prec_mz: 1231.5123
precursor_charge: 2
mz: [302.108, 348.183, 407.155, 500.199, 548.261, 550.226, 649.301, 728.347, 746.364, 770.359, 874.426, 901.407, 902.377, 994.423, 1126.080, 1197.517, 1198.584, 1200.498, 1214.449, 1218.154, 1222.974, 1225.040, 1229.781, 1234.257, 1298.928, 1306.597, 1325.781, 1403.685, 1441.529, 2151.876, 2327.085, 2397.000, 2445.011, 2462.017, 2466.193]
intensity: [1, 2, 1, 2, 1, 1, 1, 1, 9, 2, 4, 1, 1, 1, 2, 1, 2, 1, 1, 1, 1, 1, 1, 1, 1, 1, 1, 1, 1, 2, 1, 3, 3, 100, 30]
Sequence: FYFN(deam)GEYAGFDEM(ox)QPTAESGGK 50%
Observed mass: 2461.010 Da
Ion assignments: 2462.017 precursor, 746.364 y8, 874.426 y9, 2151.876 y20, 348.183 y4, 548.261 y6, 1222.974 precursor-NH3++, 728.347 y8-H2O

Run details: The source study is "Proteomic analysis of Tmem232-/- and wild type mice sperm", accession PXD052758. Source organism: Mus musculus. Recorded for this sample: material: sperm from caudal epididymis; time: 8 weeks old; multiplexed genotypes: Tmem232 knockout and wild type. The proteins had been digested by trypsin. The mass spectrometer used for acquisition was timsTOF Pro. Peaks come from MaxQuant's processed lists, in which most multiply charged fragments are given as 1+.